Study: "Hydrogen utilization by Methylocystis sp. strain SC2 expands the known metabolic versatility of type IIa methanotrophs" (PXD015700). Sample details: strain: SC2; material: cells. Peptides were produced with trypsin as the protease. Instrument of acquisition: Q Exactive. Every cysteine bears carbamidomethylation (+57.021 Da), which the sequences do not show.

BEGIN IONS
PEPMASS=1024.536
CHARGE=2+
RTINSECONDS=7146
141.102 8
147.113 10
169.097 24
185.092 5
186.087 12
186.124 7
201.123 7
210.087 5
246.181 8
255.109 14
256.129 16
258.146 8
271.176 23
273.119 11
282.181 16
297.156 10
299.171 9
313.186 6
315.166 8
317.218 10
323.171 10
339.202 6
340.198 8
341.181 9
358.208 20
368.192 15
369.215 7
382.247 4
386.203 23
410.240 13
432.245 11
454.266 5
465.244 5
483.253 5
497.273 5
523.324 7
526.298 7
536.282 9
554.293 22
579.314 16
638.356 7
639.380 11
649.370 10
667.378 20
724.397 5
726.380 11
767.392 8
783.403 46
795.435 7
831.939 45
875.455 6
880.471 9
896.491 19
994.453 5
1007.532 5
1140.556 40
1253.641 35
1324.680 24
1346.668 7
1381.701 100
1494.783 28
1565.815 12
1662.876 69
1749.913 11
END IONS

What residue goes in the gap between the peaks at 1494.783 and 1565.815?
It works out to 71.032, which fits alanine (A) (residue mass 71.037).

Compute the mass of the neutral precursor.
The value is 2047.057 Da, the product of (m/z − 1.00728) and 2.

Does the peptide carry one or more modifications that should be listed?
No, there is none to report.

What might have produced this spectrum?
* AGGLSPALGALDEIGFFDAVK, very strong

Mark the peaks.
141.102 → int(PA-CO)
147.113 → y1
169.097 → int(PA)
185.092 → int(SP)
186.087 → b3
201.123 → int(LS)
246.181 → y2
256.129 → int(SPA)
258.146 → int(GLS)
271.176 → a4
282.181 → int(PAL)
299.171 → b4
313.186 → int(ALGA)
315.166 → int(GGLS)
317.218 → y3
339.202 → int(PALG)
358.208 → a5
368.192 → b5-H2O
369.215 → int(LSPA)
386.203 → b5
410.240 → int(PALGA)
432.245 → y4
465.244 → b6-H2O
483.253 → b6
523.324 → int(PALGAL)
526.298 → a7
536.282 → b7-H2O
554.293 → b7
579.314 → y5
639.380 → a8
649.370 → b8-H2O
667.378 → b8
724.397 → b9
726.380 → y6
783.403 → y7
795.435 → b10
831.939 → y16 2+
875.455 → y17 2+
896.491 → y8
1140.556 → y10
1253.641 → y11
1324.680 → y12
1381.701 → y13
1494.783 → y14
1565.815 → y15
1662.876 → y16
1749.913 → y17